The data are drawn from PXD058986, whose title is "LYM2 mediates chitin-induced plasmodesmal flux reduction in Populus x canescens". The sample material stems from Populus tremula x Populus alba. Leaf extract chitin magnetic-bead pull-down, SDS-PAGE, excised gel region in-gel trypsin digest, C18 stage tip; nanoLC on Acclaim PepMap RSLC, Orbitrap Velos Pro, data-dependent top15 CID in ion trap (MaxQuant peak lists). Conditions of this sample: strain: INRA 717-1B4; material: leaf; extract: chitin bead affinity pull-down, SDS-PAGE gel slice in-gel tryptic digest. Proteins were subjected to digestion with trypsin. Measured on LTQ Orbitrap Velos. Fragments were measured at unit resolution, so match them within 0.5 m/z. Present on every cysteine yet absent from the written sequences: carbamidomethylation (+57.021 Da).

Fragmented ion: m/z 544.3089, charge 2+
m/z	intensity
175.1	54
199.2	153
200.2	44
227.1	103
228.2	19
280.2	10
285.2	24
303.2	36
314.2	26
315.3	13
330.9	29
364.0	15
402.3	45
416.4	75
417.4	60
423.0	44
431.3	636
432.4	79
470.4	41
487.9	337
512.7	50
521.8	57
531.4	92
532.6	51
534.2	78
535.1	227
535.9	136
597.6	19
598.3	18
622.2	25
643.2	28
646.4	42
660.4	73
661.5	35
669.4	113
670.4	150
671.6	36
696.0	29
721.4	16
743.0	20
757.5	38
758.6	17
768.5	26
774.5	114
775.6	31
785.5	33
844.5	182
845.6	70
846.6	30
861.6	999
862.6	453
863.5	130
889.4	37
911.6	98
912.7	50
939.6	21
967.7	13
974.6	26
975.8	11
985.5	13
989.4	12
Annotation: y1 175.1; y2 303.2; y3 402.3; y4 531.4; y5 660.4; y5++ 330.9; y6 774.5; y7 861.6; y7++ 431.3; y8 974.6; y8++ 487.9; b2 227.1; b3 314.2; b7 785.5; y2-H2O 285.2; y7-NH3 844.5; b6-NH3 669.4; b7-NH3 768.5; a2 199.2; precursor-H2O++ 535.1; y5 isotope 661.5; y6 isotope 775.6; y7-NH3 isotope 845.6; y7 isotope 862.6; y8 isotope 975.8
Best match: IISNEEVKR, 99%
Modifications: none; Monoisotopic mass: 1086.6033 Da; Mass error: -0.1 ppm; Matched intensity: 71%; Observed mass: 1086.603 Da